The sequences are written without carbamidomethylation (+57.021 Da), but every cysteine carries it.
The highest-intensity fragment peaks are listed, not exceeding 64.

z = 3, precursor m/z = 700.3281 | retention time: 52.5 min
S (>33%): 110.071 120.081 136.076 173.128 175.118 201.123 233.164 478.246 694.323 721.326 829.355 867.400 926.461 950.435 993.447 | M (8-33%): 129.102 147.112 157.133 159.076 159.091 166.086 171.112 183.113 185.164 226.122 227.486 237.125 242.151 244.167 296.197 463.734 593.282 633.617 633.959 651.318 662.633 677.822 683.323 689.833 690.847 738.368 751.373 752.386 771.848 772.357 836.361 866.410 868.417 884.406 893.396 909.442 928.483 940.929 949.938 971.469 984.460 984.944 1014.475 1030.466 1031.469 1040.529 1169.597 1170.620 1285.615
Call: LSLQDAVSQGLIDQDMATR with a calcium ion in place of two protons (+37.947 Da); the site is not settled (strong, 90%)
Taxon: Bos taurus
Peak annotations: 173.128 a2, 175.118 y1, 201.123 b2, 993.447 y18++, 721.326 y6, 694.323 p-H2O+++, 478.246 y4, 950.435 y17++ iso1, 829.355 y15++, 893.396 y16++, 984.460 y18-H2O++, 771.848 y14++, 949.938 y17++, 940.929 y17-H2O++, 296.197 b3-H2O, 662.633 y18+++, 984.944 y18-NH3++, 183.113 b2-H2O, 593.282 y5

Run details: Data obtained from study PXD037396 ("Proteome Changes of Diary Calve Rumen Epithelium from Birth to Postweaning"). Species of origin: Bos taurus. Recorded for this sample: strain: Holstein; material: rumen epithelium. Proteins were proteolysed with trypsin. Fragment spectra were generated by HCD and measured on Q Exactive HF.